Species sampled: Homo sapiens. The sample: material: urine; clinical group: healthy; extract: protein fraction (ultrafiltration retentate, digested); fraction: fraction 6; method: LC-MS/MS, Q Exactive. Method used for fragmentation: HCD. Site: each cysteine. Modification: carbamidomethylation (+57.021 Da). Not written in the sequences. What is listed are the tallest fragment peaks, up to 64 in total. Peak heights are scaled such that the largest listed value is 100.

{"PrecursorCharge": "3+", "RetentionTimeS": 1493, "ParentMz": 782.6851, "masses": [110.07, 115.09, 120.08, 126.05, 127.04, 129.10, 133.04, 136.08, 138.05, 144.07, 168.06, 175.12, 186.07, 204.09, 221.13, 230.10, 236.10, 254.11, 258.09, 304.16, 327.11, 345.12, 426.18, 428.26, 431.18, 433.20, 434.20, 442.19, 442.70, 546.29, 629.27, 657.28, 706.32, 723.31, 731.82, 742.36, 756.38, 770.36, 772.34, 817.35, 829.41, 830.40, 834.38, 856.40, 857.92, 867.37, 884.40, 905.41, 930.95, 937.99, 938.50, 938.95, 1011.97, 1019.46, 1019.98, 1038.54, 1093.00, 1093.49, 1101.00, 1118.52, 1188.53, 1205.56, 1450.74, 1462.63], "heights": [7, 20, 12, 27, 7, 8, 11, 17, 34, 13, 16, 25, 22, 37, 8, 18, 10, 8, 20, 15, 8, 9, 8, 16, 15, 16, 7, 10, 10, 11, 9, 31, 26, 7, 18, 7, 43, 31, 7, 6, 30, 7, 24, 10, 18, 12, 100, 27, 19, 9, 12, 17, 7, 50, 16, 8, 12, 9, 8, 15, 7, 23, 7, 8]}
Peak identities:
| m/z | ion |
|---|---|
| 133.04 | a1 |
| 175.12 | y1 |
| 230.10 | int PC-CO |
| 258.09 | int PC |
| 304.16 | y2 |
| 327.11 | int PCS-H2O |
| 345.12 | int PCS |
| 431.18 | b3 |
| 433.20 | y3 |
| 434.20 | b7-NH3++ |
| 442.70 | b7++ |
| 546.29 | y4 |
| 629.27 | int PCSVNA |
| 657.28 | b5 |
| 706.32 | y5 |
| 723.31 | y12-NH3++ |
| 731.82 | y12++ |
| 742.36 | a6 |
| 770.36 | b6 |
| 817.35 | y6-NH3 |
| 834.38 | y6 |
| 856.40 | a7 |
| 867.37 | b7-NH3 |
| 884.40 | b7 |
| 905.41 | y7 |
| 1019.46 | y8 |
| 1118.52 | y9 |
| 1188.53 | y10-NH3 |
| 1205.56 | y10 |
| 1462.63 | y12 |
Best match: CRNPELNPCSVNAQCIEER
Match confidence: 99%
Modified residues: only the fixed ones; Calculated monoisotopic mass: 2345.0311 Da; Observed mass: 2345.033 Da